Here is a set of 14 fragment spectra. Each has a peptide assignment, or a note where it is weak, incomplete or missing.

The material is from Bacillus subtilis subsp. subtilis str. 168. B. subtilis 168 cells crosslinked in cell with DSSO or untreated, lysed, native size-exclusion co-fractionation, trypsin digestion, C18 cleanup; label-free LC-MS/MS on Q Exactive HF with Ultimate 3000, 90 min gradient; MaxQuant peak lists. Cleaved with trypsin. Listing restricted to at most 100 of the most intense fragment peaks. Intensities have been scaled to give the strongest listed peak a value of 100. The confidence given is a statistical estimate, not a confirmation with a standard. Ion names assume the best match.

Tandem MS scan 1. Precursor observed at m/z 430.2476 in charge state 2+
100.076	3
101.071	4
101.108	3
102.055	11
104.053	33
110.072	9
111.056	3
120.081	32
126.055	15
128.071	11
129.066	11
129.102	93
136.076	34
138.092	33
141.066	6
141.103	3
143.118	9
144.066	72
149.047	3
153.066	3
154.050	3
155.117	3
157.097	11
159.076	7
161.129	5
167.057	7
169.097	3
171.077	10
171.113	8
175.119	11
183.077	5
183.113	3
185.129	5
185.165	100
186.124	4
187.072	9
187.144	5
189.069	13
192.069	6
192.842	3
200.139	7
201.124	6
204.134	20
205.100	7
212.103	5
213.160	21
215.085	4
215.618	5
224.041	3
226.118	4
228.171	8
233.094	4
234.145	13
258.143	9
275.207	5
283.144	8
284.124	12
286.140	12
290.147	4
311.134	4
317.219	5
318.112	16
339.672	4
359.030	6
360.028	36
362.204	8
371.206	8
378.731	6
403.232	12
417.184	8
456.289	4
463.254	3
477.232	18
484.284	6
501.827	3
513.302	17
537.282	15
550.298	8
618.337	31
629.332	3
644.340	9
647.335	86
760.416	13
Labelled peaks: [(234.15, "y2 +SK"), (362.20, "y3 +Q"), (477.23, "y4 +D"), (647.34, "y6 +GI"), (760.42, "y7 +L"), (213.16, "b2 +VL"), (129.10, "y1-H2O"), (629.33, "y6-H2O"), (185.17, "a2"), (286.14, "int(GID)"), (101.07, "Q immonium"), (101.11, "K immonium")]
Best candidate: VLGIDQSK 75% or something else 25%

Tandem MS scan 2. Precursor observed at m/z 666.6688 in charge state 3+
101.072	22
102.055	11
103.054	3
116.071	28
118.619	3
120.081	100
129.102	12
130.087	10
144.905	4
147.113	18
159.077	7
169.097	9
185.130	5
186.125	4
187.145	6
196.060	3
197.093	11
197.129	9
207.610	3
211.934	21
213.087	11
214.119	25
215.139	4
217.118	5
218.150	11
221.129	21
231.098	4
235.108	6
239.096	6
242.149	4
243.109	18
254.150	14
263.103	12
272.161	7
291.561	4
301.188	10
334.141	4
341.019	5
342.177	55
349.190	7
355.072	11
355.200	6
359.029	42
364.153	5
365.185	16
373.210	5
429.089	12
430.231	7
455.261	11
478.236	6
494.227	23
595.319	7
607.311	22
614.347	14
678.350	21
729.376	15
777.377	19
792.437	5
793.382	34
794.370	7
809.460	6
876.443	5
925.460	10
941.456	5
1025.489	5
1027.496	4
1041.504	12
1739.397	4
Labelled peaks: [(147.11, "y1 +K"), (218.15, "y2 +A"), (365.19, "y3 +M(+15.99)"), (494.23, "y4 +E"), (607.31, "y5 +I"), (678.35, "y6 +A"), (793.38, "y7 +D"), (214.12, "b2 +VN"), (342.18, "b3 +Q"), (455.26, "b4 +I"), (129.10, "y1-H2O"), (130.09, "y1-NH3"), (301.19, "y3-CH4SO"), (430.23, "y4-CH4SO"), (614.35, "y6-CH4SO"), (729.38, "y7-CH4SO"), (876.44, "y8-CH4SO"), (197.09, "b2-NH3"), (595.32, "b6-H2O"), (809.46, "b8-H2O"), (186.13, "a2"), (159.08, "int(GT)"), (185.13, "int(AI)"), (187.15, "int(TL-CO)"), (197.13, "int(TL-H2O)"), (213.09, "int(TE-H2O)"), (215.14, "int(TL)"), (231.10, "int(TE)"), (235.11, "int(FD-CO)"), (242.15, "int(QI)"), (243.11, "int(NQ)"), (254.15, "int(IGT-H2O)"), (263.10, "int(FD)"), (272.16, "int(IGT)"), (334.14, "int(FDA)"), (364.15, "int(TFD)"), (373.21, "int(GTLT)"), (101.07, "Q immonium"), (102.06, "E immonium"), (120.08, "F immonium")]
Best candidate: VNQIGTLTETFDAIEM(+15.99)AK picked at isotope +1 90%
Mods: oxidation on M16
Calculated monoisotopic mass: 1995.9823 Da

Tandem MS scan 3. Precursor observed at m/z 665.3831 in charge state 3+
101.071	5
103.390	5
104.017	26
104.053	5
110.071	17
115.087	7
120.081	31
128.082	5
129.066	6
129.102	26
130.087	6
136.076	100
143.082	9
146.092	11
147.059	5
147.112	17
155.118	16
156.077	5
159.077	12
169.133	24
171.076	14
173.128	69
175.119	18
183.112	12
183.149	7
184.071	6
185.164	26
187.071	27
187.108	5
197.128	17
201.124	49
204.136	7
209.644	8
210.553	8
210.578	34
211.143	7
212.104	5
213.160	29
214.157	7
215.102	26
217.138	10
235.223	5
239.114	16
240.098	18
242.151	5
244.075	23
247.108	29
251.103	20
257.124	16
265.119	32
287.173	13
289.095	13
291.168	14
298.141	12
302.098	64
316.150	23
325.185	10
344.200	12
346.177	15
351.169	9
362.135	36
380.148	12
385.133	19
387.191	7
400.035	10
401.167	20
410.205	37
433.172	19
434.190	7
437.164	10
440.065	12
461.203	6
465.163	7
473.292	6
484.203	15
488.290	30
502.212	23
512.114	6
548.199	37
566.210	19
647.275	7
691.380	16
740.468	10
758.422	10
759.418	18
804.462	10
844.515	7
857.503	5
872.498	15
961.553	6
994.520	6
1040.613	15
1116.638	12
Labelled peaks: none
Best candidate: unknown

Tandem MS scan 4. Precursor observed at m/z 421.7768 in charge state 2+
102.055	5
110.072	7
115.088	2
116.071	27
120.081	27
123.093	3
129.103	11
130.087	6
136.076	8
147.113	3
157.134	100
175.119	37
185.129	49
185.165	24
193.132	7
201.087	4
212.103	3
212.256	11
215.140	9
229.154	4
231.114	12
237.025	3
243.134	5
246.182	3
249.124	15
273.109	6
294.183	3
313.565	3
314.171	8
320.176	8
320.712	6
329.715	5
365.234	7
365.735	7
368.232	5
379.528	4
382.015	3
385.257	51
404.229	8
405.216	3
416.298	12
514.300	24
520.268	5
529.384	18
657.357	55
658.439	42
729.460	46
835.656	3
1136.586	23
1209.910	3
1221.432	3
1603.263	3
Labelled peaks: [(175.12, "y1 +R"), (416.30, "y3 +LK"), (529.38, "y4 +I"), (329.72, "y5^2 +E"), (729.46, "y6 +A"), (365.23, "y6^2"), (185.13, "b2 +IA"), (314.17, "b3 +E"), (320.71, "y5-H2O^2"), (157.13, "a2"), (102.06, "E immonium")]
Best candidate: IAEILKR 65% or LAELLKR 5% or something else 30%
These differ only by I and L, which have the same mass.

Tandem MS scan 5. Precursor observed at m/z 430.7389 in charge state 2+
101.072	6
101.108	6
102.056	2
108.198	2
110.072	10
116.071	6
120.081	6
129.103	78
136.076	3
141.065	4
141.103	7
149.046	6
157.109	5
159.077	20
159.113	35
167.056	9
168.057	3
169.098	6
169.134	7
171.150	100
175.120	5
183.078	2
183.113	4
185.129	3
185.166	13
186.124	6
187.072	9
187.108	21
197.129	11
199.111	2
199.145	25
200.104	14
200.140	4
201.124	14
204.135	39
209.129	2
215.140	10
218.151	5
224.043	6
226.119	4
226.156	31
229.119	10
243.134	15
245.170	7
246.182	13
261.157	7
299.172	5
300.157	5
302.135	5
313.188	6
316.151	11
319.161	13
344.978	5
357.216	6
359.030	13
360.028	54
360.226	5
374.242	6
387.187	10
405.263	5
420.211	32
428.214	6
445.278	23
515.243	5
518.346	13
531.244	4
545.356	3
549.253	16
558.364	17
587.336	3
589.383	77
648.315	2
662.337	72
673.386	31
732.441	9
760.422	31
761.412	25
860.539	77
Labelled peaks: [(204.14, "y2 +GK"), (319.16, "y3 +D"), (420.21, "y4 +T"), (549.25, "y5 +E"), (662.34, "y6 +L"), (761.41, "y7 +V"), (199.15, "b2 +VV"), (129.10, "y1-H2O"), (186.12, "y2-H2O"), (187.11, "y2-NH3"), (302.14, "y3-NH3"), (531.24, "y5-H2O"), (171.15, "a2"), (101.11, "K immonium"), (102.06, "E immonium")]
Best candidate: VVLETDGK 98%
Mods: none
Calculated monoisotopic mass: 859.4651 Da

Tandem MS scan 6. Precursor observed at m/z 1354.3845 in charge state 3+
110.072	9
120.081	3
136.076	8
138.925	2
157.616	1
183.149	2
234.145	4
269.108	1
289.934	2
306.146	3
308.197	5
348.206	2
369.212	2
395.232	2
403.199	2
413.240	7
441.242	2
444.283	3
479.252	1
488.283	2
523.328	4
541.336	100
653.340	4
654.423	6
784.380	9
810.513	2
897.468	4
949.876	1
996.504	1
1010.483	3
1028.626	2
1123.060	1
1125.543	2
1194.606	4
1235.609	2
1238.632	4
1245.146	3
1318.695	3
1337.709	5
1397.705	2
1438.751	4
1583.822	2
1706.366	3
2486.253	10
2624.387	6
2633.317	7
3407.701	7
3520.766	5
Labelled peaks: [(234.15, "y2 +SK"), (444.28, "y4 +PI"), (541.34, "y5 +P"), (654.42, "y6 +L"), (810.51, "y8 +GV"), (1028.63, "y10 +AF"), (306.15, "b3 +AAY"), (403.20, "b4 +P"), (653.34, "b6 +IH"), (784.38, "b7 +M"), (897.47, "b8 +I"), (1125.54, "b10 +NN"), (1238.63, "b11 +I"), (1337.71, "b12 +V"), (1438.75, "b13 +T"), (2486.25, "b24"), (2633.32, "b25 +F"), (3407.70, "b33"), (3520.77, "b34 +L"), (523.33, "y5-H2O"), (269.11, "int(HM)"), (308.20, "int(LPP)"), (348.21, "int(PIH)"), (369.21, "int(PSAI)"), (395.23, "int(PPIS)"), (110.07, "H immonium"), (120.08, "F immonium"), (136.08, "Y immonium")]
Best candidate: AAYPIHMINNIVTPSMAGHPSAIVFLTADAFGVLPPISK 90%
Mods: none
Calculated monoisotopic mass: 4060.1318 Da

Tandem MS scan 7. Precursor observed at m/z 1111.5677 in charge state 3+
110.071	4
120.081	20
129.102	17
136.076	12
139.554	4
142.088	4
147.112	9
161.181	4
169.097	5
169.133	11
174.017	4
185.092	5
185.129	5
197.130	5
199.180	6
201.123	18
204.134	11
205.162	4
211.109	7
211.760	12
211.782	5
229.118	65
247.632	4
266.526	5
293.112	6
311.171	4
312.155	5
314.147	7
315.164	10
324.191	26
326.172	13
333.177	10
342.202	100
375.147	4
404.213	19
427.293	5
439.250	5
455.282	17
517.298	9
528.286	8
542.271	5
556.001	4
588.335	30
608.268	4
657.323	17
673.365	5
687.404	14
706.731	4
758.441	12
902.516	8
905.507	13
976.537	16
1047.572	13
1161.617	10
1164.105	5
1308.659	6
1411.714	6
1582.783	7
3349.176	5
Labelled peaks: none
Best candidate: no peptide assigned

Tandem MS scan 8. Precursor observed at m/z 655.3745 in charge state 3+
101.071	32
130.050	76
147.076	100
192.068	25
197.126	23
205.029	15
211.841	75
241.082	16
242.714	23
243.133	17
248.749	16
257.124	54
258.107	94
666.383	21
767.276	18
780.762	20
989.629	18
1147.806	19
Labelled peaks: none
Best candidate: none found

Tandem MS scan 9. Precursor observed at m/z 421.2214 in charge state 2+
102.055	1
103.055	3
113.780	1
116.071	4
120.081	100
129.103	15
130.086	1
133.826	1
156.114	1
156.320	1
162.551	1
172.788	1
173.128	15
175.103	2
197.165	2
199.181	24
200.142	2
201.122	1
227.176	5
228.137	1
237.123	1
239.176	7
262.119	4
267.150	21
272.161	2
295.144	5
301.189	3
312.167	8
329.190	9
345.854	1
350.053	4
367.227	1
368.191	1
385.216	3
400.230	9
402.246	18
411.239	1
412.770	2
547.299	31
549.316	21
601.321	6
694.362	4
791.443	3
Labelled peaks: [(329.19, "y3 +PGR"), (400.23, "y4 +A"), (547.30, "y5 +F"), (694.36, "y6 +F"), (295.14, "b2 +FF"), (312.17, "y3-NH3"), (267.15, "a2"), (120.08, "F immonium")]
Best candidate: FFFAPGR 65% or something else 35%

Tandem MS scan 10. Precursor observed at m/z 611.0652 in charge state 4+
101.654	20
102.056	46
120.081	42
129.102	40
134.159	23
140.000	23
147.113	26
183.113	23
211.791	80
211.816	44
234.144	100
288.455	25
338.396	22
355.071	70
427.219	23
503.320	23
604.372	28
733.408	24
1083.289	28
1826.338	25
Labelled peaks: none
Best candidate: unknown

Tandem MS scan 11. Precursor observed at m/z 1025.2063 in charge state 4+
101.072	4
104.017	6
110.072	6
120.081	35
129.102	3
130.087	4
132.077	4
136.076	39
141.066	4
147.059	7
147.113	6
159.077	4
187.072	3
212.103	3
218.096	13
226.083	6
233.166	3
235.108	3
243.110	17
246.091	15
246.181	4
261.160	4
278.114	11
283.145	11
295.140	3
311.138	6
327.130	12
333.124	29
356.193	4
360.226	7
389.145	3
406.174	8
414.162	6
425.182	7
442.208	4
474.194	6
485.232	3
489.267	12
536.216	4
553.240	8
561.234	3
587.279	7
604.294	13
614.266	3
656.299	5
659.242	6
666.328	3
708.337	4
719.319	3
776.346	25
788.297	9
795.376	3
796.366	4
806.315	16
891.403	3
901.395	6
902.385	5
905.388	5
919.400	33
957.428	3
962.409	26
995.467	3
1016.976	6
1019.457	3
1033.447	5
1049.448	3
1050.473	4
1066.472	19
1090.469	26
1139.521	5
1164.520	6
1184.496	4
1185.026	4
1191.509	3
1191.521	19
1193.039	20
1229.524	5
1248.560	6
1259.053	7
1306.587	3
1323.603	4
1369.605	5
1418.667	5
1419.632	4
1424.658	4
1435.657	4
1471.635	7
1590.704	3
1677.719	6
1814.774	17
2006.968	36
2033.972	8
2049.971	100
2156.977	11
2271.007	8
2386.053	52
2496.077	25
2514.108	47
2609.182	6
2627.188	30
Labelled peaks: [(147.11, "y1 +K"), (246.18, "y2 +V"), (360.23, "y3 +N"), (489.27, "y4 +E"), (604.29, "y5 +D"), (719.32, "y6 +D"), (776.35, "y7 +G"), (905.39, "y8 +E"), (962.41, "y9 +G"), (1033.45, "y10 +A"), (1090.47, "y11 +G"), (1191.51, "y12 +T"), (1590.70, "y16"), (1677.72, "y17 +S"), (1814.77, "y18 +H"), (957.43, "y19^2 +V"), (1050.47, "y21^2 +SV"), (2156.98, "y22 +G"), (2271.01, "y23 +N"), (1164.52, "y24^2 +G"), (1193.04, "y25^2 +G"), (2514.11, "y26 +E"), (2627.19, "y27 +L"), (246.09, "b2 +C[+71.0371]A"), (333.12, "b3 +S"), (659.24, "b6 +PND"), (806.32, "b7 +F"), (919.40, "b8 +I"), (1066.47, "b9 +F"), (1229.52, "b10 +Y"), (1471.64, "b12 +NQ"), (129.10, "y1-H2O"), (130.09, "y1-NH3"), (2496.08, "y26-H2O"), (1248.56, "y26-H2O^2"), (2609.18, "y27-H2O"), (1369.61, "y28-NH3^2"), (788.30, "b7-H2O"), (901.40, "b8-H2O"), (1049.45, "b9-NH3"), (147.06, "a1"), (218.10, "a2"), (891.40, "a8"), (141.07, "int(AS-H2O)"), (159.08, "int(AS)"), (187.07, "int(EG)"), (212.10, "int(PN)"), (233.17, "int(FI-CO)"), (243.11, "int(NQ)"), (261.16, "int(FI)"), (278.11, "int(YN)"), (283.15, "int(FY-CO)"), (311.14, "int(FY)"), (327.13, "int(PND)"), (356.19, "int(NQL)"), (406.17, "int(YNQ)"), (414.16, "int(SPND)"), (425.18, "int(FYN)"), (553.24, "int(FYNQ)"), (587.28, "int(PNDFI)"), (101.07, "Q immonium"), (110.07, "H immonium"), (120.08, "F immonium"), (136.08, "Y immonium")]
Best candidate: C[+71.0371]ASPNDFIFYNQLEGGNGSVVHSGDNLTGAGEGDDENVK 90%

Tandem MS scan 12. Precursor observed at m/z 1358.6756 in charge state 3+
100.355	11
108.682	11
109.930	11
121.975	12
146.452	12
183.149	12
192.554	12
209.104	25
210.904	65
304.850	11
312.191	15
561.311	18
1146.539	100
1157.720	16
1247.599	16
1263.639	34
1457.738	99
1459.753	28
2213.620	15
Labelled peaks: [(1146.54, "y11"), (1247.60, "y12 +T"), (1457.74, "y14 +PL"), (209.10, "b2 +HA"), (561.31, "b6"), (1263.64, "b13"), (312.19, "int(PLT)")]
Best candidate: HAPAAIGPYSQGIIVNNMFYSSGQIPLTPSGEMVNGDIK 60% or something else 40%

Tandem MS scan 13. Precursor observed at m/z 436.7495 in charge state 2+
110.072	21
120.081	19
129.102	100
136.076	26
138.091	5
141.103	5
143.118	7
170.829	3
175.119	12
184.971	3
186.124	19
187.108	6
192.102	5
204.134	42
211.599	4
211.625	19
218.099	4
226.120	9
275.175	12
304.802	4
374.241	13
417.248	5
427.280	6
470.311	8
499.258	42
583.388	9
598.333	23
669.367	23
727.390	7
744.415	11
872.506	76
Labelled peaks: none
Best candidate: unidentified

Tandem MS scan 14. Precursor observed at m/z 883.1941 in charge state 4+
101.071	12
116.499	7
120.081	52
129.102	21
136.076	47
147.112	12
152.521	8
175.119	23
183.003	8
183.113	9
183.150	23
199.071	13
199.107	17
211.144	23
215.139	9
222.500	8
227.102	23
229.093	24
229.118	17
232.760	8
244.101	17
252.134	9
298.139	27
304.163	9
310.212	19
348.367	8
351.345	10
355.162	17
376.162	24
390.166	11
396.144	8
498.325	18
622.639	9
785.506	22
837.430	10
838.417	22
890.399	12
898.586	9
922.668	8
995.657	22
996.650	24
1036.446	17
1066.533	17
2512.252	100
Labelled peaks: none
Best candidate: no reliable match